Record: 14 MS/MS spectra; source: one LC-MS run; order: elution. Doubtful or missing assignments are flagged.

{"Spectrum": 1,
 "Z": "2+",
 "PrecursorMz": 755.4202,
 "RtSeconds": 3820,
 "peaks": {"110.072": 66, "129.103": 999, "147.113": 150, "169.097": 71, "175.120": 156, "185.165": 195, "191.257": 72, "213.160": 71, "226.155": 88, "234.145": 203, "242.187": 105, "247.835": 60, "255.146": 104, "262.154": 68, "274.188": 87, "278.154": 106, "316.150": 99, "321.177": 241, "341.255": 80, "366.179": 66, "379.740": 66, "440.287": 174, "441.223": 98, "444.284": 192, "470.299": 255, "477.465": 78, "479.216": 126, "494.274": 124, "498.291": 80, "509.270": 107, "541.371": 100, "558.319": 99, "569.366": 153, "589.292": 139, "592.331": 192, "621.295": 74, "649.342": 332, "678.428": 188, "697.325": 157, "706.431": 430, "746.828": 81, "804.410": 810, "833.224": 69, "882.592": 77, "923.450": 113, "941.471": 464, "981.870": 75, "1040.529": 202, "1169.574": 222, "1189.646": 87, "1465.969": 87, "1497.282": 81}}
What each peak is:
- 147.113: y1 +K
- 234.145: y2 +S
- 321.177: y3 +S
- 592.331: y6 +TGI
- 804.410: y8 +PD
- 941.471: y9 +H
- 1040.529: y10 +V
- 1169.574: y11 +Q(+0.98)
- 649.342: y12^2+ +K
- 213.160: b2 +VL
- 341.255: b3 +K
- 470.299: b4 +Q(+0.98)
- 569.366: b5 +V
- 706.431: b6 +H
- 129.103: y1-H2O
- 185.165: a2
- 541.371: a5
- 678.428: a6
- 242.187: internal-LK
- 366.179: internal-Q(+0.98)VH
- 494.274: internal-KQ(+0.98)VH
- 110.072: H immonium
Peptide call: VLKQ(+0.98)VHPDTGISSK
Confidence in the match: 0.99
Precursor mass error: +4.0 ppm
Observed mass: 1508.826 Da
Stretches of unproven order: V1-L2, P7-D8, T9-I11

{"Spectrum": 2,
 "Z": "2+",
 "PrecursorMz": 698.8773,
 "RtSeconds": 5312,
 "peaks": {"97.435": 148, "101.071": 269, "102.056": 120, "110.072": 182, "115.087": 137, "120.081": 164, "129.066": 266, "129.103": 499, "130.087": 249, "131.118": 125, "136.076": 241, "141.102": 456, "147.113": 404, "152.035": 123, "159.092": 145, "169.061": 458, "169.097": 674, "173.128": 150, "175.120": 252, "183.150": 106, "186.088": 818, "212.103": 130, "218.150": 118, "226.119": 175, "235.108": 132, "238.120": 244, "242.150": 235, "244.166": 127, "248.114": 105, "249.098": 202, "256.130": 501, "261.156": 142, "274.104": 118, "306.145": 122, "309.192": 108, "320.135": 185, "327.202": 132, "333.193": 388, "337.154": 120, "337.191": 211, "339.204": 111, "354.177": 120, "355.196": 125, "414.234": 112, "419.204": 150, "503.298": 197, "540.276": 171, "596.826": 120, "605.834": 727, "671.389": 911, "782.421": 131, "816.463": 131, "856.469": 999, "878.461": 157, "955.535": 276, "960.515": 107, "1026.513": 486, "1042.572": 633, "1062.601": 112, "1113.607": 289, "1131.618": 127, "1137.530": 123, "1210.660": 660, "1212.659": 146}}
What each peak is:
- 147.113: y1 +K
- 333.193: y2 +W
- 503.298: y4 +GI
- 671.389: y6 +PA
- 856.469: y8 +GQ
- 955.535: y9 +V
- 1042.572: y10 +S
- 1113.607: y11 +A
- 1210.660: y12 +P
- 605.834: y12^2+
- 186.088: b2 +GQ
- 354.177: b4 +PA
- 540.276: b6 +SV
- 129.103: y1-H2O
- 130.087: y1-NH3
- 782.421: y7-NH3
- 596.826: y12-H2O^2+
- 169.061: b2-NH3
- 337.154: b4-NH3
- 129.066: internal-AG
- 141.102: internal-PA-CO
- 169.097: internal-PA
- 226.119: internal-QP
- 238.120: internal-PAS-H2O
- 242.150: internal-AGI
- 256.130: internal-PAS
- 339.204: internal-PAGI
- 355.196: internal-PASV
- 101.071: Q immonium
- 159.092: W immonium
Peptide call: GQPASVGQPAGIWK selected as M+1
Confidence in the match: 0.90
Observed mass: 1395.740 Da (M+1 peak)
Stretches of unproven order: G1-Q2, G7-Q8, P9-A10, G11-I12

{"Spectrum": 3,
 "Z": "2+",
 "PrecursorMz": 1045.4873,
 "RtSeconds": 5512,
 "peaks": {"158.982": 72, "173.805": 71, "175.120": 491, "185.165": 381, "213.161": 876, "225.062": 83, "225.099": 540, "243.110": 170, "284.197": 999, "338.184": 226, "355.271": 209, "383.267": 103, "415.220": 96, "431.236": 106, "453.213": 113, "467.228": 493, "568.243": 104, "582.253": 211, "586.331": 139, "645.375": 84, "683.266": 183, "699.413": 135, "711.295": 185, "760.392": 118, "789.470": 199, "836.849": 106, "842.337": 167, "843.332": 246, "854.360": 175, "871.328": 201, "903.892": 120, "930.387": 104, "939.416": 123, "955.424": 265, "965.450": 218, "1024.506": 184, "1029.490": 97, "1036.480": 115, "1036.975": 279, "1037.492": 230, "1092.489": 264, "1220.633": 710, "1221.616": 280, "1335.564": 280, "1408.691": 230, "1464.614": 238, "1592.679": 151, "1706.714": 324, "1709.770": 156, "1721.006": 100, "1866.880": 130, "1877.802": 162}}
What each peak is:
- 175.120: y1 +R
- 467.228: y3 +YE
- 582.253: y4 +D
- 711.295: y5 +E
- 842.337: y6 +M
- 955.424: y7 +L
- 1092.489: y8 +H
- 1335.564: y10 +NE
- 1464.614: y11 +E
- 1592.679: y12 +Q
- 854.360: y13^2+ +N(+0.98)
- 903.892: y14^2+ +V
- 1877.802: y15 +A
- 939.416: y15^2+
- 213.161: b2 +VL
- 284.197: b3 +A
- 383.267: b4 +V
- 930.387: y15-H2O^2+
- 185.165: a2
- 355.271: a4
- 1036.480: parent-H2O^2+
- 1036.975: parent-NH3^2+
Peptide call: VLAVN(+0.98)QENEHLMEDYER
Confidence in the match: 0.95
Precursor mass error: +8.5 ppm
Source protein: Alpha-actinin-4 (Actn4, P57780)
Location: 285-301
Observed mass: 2088.960 Da
Stretches of unproven order: V1-L2, N8-E9, Y15-E16

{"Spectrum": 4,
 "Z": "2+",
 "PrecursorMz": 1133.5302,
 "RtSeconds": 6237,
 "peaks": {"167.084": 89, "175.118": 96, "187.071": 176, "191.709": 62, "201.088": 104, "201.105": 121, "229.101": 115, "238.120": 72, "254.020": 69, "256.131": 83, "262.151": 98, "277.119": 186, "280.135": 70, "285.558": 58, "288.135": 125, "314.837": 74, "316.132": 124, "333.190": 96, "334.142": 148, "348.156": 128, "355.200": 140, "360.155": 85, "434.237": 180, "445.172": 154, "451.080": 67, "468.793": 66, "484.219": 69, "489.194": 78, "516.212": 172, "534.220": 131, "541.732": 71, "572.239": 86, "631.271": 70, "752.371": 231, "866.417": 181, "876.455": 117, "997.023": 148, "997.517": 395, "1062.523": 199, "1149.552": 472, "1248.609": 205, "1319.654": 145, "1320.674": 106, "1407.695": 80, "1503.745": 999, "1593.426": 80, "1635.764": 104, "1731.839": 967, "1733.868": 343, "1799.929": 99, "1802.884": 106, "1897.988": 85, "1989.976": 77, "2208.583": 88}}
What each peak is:
- 175.118: y1 +R
- 262.151: y2 +S
- 333.190: y3 +A
- 434.237: y4 +T
- 876.455: y8
- 1062.523: y10 +GE
- 1149.552: y11 +S
- 1248.609: y12 +V
- 1319.654: y13 +A
- 1503.745: y15 +PS
- 752.371: y15^2+
- 1731.839: y17 +PM
- 866.417: y17^2+
- 1802.884: y18 +A
- 187.071: b2 +EG
- 334.142: b3 +F
- 534.220: b5 +EA
- 631.271: b6 +P
- 316.132: b3-H2O
- 445.172: b4-H2O
- 516.212: b5-H2O
- 201.088: internal-EA
- 201.105: internal-PM-CO
- 229.101: internal-PM
- 238.120: internal-PSA-H2O
- 256.131: internal-PSA
- 277.119: internal-FE
- 348.156: internal-FEA
- 355.200: internal-PSAV
Peptide call: EGFEAPMPSAVSGENSQLTASR selected as M+1
Confidence in the match: 0.99
Source protein: Biorientation of chromosomes in cell division protein 1-like 1 (Bod1l, E9Q6J5)
Location: 2077-2098
Observed mass: 2265.046 Da (M+1 peak)
Stretches of unproven order: E1-G2, P8-S9, G13-E14, N15-L18

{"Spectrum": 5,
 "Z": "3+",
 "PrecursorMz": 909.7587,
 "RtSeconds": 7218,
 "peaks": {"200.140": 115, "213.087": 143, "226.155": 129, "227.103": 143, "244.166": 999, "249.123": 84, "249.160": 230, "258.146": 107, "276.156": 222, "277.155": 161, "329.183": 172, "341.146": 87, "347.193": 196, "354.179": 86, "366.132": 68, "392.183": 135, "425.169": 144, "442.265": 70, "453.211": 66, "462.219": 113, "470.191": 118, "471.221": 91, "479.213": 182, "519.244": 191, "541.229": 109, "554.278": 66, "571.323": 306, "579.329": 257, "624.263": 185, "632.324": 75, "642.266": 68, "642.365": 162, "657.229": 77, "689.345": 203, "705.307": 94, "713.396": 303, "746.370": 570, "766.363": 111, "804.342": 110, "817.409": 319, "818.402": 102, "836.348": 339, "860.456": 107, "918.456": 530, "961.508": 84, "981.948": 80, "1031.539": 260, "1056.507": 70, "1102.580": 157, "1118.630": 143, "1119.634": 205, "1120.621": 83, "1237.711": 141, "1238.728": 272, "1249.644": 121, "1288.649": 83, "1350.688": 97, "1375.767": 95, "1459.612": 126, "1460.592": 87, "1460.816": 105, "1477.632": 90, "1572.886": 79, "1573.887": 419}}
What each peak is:
- 276.156: y2 +KE
- 347.193: y3 +A
- 462.219: y4 +D
- 519.244: y5 +G
- 632.324: y6 +I
- 689.345: y7 +G
- 746.370: y8 +G
- 817.409: y9 +A
- 918.456: y10 +T
- 1031.539: y11 +I
- 1102.580: y12 +A
- 1249.644: y13 +F
- 1350.688: y14 +T
- 277.155: b2 +IY
- 392.183: b3 +D
- 479.213: b4 +S
- 705.307: b6 +PE
- 836.348: b7 +M
- 1477.632: b13
- 258.146: y2-H2O
- 329.183: y3-H2O
- 1459.612: b13-H2O
- 1460.592: b13-NH3
- 249.160: a2
- 200.140: internal-AK
- 227.103: internal-PE
- 249.123: internal-TF
- 341.146: internal-PEN
- 366.132: internal-YDS
- 470.191: internal-PENE
- 541.229: internal-PENEA
Peptide call: IYDSPEMPENEATFAITAGGIGDAKE selected as M+1
Confidence in the match: 0.98
Source protein: Meiotic recombination protein DMC1/LIM15 homolog (Dmc1, Q61880)
Location: 315-340
Observed mass: 2726.254 Da (M+1 peak)
Stretches of unproven order: I1-Y2, P5-E6, P8-A12, K25-E26

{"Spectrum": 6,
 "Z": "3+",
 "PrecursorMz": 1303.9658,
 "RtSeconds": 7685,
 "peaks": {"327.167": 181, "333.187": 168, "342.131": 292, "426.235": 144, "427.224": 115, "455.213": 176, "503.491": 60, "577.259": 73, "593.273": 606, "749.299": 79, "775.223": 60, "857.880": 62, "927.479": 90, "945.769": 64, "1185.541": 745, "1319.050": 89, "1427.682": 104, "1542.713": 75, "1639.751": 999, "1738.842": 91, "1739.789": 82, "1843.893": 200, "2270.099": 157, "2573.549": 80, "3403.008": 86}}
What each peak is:
- 333.187: y3 +ASR
- 577.259: y5 +ED
- 749.299: y7 +GD
- 1185.541: y11
- 593.273: y11^2+
- 1427.682: y13 +EI
- 1542.713: y14 +D
- 1639.751: y15 +P
- 1738.842: y16 +V
- 1843.893: b17
- 327.167: internal-PSAA
- 342.131: internal-PDE
- 426.235: internal-PSAAV
- 455.213: internal-PDEI
Peptide call: MIKLGLGIDEDEVTAEEPSAAVPDEIPPLEGDEDASR selected as M+2
Confidence in the match: 0.90
Source protein: Heat shock protein HSP 90-beta (Hsp90ab1, P11499)
Location: 683-719
Observed mass: 3908.876 Da (M+2 peak)
Stretches of unproven order: M1-E17, P18-A21, E25-I26, P27-E30, G31-D32, E33-D34, A35-R37

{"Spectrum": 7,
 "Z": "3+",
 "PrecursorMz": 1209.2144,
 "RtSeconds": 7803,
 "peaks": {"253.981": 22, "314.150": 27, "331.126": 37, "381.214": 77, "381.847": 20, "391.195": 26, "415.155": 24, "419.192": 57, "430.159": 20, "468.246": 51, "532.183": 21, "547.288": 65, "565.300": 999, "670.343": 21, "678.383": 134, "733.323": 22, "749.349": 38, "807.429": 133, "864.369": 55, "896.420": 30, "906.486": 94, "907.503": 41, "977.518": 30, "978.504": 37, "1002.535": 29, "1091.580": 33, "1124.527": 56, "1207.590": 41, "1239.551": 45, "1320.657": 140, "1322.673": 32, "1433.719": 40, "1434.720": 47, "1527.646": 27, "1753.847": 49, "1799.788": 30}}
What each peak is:
- 381.214: y3 +FSK
- 468.246: y4 +S
- 565.300: y5 +P
- 678.383: y6 +I
- 807.429: y7 +E
- 906.486: y8 +V
- 977.518: y9 +A
- 1091.580: y10 +N
- 1320.657: y12 +ND
- 1433.719: y13 +L
- 749.349: b6
- 864.369: b7 +D
- 1124.527: b9 +LF
- 1239.551: b10 +D
- 547.288: y5-H2O
- 331.126: internal-SAGD
- 415.155: internal-NDNA
- 419.192: internal-PSFS
- 1434.720: y13 M+1
Peptide call: VEKDYNDLFDGDDTSSAGDFLNDNAVEIPSFSK selected as M+1
Confidence in the match: 0.90
Source protein: WD repeat and HMG-box DNA-binding protein 1 (Wdhd1, P59328)
Location: 319-351
Observed mass: 3624.621 Da (M+1 peak)
Stretches of unproven order: V1-N6, L8-F9, G11-F20, N22-D23, F31-K33

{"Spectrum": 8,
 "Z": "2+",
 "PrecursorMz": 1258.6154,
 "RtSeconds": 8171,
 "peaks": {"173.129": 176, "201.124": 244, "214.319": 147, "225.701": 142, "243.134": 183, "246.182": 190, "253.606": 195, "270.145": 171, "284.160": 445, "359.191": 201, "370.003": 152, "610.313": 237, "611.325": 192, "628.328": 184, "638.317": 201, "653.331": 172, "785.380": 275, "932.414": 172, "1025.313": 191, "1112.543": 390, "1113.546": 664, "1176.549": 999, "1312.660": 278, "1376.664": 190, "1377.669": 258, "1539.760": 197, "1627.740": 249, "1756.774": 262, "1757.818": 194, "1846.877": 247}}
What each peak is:
- 246.182: y2 +VK
- 638.317: y5 +YND
- 785.380: y6 +F
- 932.414: y7 +M(+15.99)
- 1176.549: y9 +PF
- 1376.664: y11 +SL
- 201.124: b2 +LS
- 1112.543: y9-CH4SO
- 1312.660: y11-CH4SO
- 284.160: b3-H2O
- 628.328: b7-H2O
- 173.129: a2
- 359.191: internal-SGTL
- 1113.546: y9-CH4SO M+1
- 1377.669: y11 M+1
Peptide call: LSTVSGTLESYSLPFM(+15.99)FYNDVK selected as M+2
Confidence in the match: 0.90
Source protein: Structural maintenance of chromosomes flexible hinge domain-containing protein 1 (Smchd1, Q6P5D8)
Location: 1598-1619
Observed mass: 2515.216 Da (M+2 peak)
Stretches of unproven order: L1-S2, T3-Y11, S12-L13, P14-F15, Y18-D20, V21-K22

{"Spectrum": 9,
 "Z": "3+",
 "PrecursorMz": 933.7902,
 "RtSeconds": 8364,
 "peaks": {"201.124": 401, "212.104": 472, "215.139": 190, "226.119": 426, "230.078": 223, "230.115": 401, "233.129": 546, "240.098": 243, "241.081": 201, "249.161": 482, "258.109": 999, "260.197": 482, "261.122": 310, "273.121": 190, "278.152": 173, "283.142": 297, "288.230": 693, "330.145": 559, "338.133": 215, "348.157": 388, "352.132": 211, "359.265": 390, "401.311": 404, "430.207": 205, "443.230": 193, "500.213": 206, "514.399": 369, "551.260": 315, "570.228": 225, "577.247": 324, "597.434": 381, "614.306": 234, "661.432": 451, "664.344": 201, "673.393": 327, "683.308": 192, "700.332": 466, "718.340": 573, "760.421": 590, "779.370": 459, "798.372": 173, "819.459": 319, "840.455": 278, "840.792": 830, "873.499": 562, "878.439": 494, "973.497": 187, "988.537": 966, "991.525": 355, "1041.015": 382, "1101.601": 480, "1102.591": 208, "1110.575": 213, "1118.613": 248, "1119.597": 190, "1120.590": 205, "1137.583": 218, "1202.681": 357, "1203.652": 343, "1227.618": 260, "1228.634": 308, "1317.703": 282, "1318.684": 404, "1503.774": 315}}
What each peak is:
- 260.197: y2 +LK
- 359.265: y3 +V
- 673.393: y6 +NAE
- 760.421: y7 +S
- 873.499: y8 +L
- 988.537: y9 +D
- 1101.601: y10 +L
- 1202.681: y11 +T
- 1317.703: y12 +D
- 1503.774: y13 +W
- 258.109: b2 +QE
- 718.340: b6
- 240.098: b2-H2O
- 241.081: b2-NH3
- 338.133: b3-NH3
- 500.213: b4-H2O
- 700.332: b6-H2O
- 798.372: b7-NH3
- 230.115: a2
- 273.121: internal-SNA
- 283.142: internal-PQG
- 330.145: internal-PYS-H2O
- 348.157: internal-PYS
- 352.132: internal-GFM(+15.99)
- 430.207: internal-PQGF
- 577.247: internal-PQGFM(+15.99)
Peptide call: QEPYSLPQGFM(+15.99)WDTLDLSNAEVLK selected as M+2
Confidence in the match: 0.98
Source protein: Glycylpeptide N-tetradecanoyltransferase 2 (Nmt2, O70311)
Location: 180-203
Observed mass: 2798.349 Da (M+2 peak)
Stretches of unproven order: Q1-E2, P3-L6, P7-M11, N19-E21, L23-K24

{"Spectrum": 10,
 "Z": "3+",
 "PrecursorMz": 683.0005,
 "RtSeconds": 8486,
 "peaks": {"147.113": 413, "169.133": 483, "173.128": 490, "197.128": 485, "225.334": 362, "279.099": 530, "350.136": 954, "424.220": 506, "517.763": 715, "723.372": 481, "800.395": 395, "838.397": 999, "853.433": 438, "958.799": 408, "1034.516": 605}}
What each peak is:
- 147.113: y1 +K
- 723.372: y7
- 838.397: y8 +D
- 1034.516: y10 +PV
- 517.763: y10^2+
- 279.099: b2 +YD
- 350.136: b3 +A
- 169.133: internal-PV-CO
- 197.128: internal-PV
Peptide call: YDAIFDSLSPVDGFLSGDK selected as M+1
Confidence in the match: 0.90
Source protein: Epidermal growth factor receptor substrate 15 (Eps15, P42567)
Location: 132-150
Observed mass: 2045.980 Da (M+1 peak)
Stretches of unproven order: Y1-D2, I4-S9, P10-V11, G13-D18

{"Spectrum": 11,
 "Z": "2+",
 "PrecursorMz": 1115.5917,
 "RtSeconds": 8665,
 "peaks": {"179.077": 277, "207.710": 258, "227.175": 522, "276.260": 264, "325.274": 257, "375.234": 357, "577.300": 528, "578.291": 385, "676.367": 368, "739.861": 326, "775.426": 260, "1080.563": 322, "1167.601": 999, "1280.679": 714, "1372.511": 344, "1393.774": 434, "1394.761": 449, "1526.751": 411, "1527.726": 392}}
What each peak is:
- 375.234: y3 +SLR
- 577.300: y5 +SD
- 676.367: y6 +V
- 775.426: y7 +V
- 1080.563: y10 +GFT
- 1167.601: y11 +S
- 1280.679: y12 +L
- 1393.774: y13 +L
- 227.175: b2 +LL
Peptide call: LLMSGGGGYLLSGFTVVSDSLR selected as M+1
Confidence in the match: 0.90
Source protein: tRNA (adenine(58)-N(1))-methyltransferase non-catalytic subunit TRM6 (Trmt6, Q8CE96)
Location: 444-465
Observed mass: 2229.169 Da (M+1 peak)
Stretches of unproven order: M3-Y9, G13-T15, S18-D19, S20-R22

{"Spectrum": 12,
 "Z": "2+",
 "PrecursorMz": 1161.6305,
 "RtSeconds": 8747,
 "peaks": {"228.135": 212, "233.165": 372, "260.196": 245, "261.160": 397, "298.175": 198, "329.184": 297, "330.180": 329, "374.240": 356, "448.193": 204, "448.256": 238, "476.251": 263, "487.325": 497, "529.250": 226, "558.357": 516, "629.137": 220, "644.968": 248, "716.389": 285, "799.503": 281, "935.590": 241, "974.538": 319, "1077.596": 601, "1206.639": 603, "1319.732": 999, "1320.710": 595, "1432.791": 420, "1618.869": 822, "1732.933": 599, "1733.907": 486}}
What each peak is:
- 260.196: y2 +IK
- 374.240: y3 +N
- 487.325: y4 +L
- 558.357: y5 +A
- 799.503: y7 +LQ
- 1077.596: y9 +YD
- 1206.639: y10 +E
- 1319.732: y11 +L
- 1432.791: y12 +I
- 1618.869: y14 +GE
- 261.160: b2 +LF
- 476.251: b5 +SAG
- 330.180: b3-H2O
- 233.165: a2
- 448.256: a5
- 228.135: internal-LN
- 329.184: internal-SAGL
Peptide call: LFSAGLNGEILEYDLQALNIK selected as M+1
Confidence in the match: 0.90
Next best: LFSAGLN(+0.98)GEILEYDLQALNIK - 0.10
Source protein: U3 small nucleolar RNA-associated protein 4 homolog (Utp4, Q8R2N2)
Location: 74-94
Observed mass: 2321.246 Da (M+1 peak)
Stretches of unproven order: L1-F2, S3-G5, L6-N7, G8-E9, Y13-D14, L15-Q16, I20-K21

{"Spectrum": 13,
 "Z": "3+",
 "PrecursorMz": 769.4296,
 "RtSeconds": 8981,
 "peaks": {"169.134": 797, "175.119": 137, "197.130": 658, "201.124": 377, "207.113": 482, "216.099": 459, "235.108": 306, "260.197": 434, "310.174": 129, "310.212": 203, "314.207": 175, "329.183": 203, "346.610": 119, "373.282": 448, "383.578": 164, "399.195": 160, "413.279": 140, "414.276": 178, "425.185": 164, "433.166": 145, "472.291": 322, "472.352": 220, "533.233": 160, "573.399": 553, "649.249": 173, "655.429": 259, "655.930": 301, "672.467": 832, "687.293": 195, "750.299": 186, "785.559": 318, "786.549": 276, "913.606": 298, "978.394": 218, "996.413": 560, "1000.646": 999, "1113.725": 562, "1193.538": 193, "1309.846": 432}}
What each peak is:
- 260.197: y2 +LK
- 373.282: y3 +I
- 472.352: y4 +V
- 573.399: y5 +T
- 672.467: y6 +V
- 785.559: y7 +L
- 913.606: y8 +Q
- 1000.646: y9 +S
- 1113.725: y10 +I
- 1309.846: y12 +PV
- 655.429: y12^2+
- 235.108: b2 +YA
- 996.413: b9
- 433.166: b4-H2O
- 649.249: b6-H2O
- 750.299: b7-H2O
- 978.394: b9-H2O
- 207.113: a2
- 169.134: internal-PV-CO
- 197.130: internal-PV
- 201.124: internal-TV
- 216.099: internal-SQ
- 310.212: internal-PVI
- 314.207: internal-LVT
- 329.183: internal-ISQ
- 413.279: internal-LVTV
- 655.930: y12^2+ M+1
Peptide call: YATDSETVEPVISQLVTVILK selected as M+1
Confidence in the match: 0.99
Source protein: Serine/threonine-protein kinase ATR (Atr, Q9JKK8)
Location: 1321-1341
Observed mass: 2305.267 Da (M+1 peak)
Stretches of unproven order: Y1-A2, T3-E9, P10-V11, L20-K21

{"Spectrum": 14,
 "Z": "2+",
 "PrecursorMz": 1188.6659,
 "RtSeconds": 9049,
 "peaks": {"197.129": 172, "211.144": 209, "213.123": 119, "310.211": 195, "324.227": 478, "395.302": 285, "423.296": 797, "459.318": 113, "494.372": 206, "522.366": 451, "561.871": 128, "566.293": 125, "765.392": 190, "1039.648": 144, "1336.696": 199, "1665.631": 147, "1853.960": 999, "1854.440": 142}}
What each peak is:
- 1336.696: y12
- 1853.960: y17
- 197.129: b2 +VP
- 310.211: b3 +L
- 423.296: b4 +L
- 522.366: b5 +V
- 395.302: a4
- 494.372: a5
- 211.144: internal-PL
- 324.227: internal-PLL
Peptide call: VPLLVPGLSYPLETFVESLSSK selected as M+1
Confidence in the match: 0.60
Observed mass: 2375.317 Da (M+1 peak)

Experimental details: Sample organism: Mus musculus. The protease here was trypsin. Acquisition details: instrument Q Exactive Plus, fragmentation HCD.